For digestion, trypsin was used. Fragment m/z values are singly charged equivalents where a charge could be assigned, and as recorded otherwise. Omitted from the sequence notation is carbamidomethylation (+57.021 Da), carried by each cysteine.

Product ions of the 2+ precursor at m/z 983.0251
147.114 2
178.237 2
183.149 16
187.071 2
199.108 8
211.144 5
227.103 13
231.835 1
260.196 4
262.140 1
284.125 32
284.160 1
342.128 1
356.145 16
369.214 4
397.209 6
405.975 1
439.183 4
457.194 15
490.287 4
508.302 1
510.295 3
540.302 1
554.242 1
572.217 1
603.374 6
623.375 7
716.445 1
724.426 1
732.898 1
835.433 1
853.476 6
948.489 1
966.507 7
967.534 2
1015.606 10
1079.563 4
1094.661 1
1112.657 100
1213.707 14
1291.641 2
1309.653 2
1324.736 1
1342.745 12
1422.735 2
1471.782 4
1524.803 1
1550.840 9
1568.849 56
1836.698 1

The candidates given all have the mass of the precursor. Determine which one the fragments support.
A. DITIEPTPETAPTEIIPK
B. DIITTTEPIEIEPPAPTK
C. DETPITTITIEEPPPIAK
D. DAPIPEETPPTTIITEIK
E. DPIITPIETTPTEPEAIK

The answer is D. Matches (b and y ions) = 1 for A, 1 for B, 1 for C, 14 for D and 3 for E.

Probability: 0.99
What each peak is: y1 147.114, y2 260.196, y4 490.287, y5 603.374, y9 1015.606, y9++ 508.302, y10 1112.657, y11 1213.707, y12 1342.745, y13 1471.782, y14 1568.849, b2 187.071, b3 284.125, b4 397.209, y12-H2O 1324.736, y14-H2O 1550.840, a4 369.214, int PI-CO 183.149, int TP 199.108, int PI 211.144, int PE 227.103, int PEE 356.145, int PEET 457.194, int PPTTI 510.295, int PEETP 554.242, int PPTTII 623.375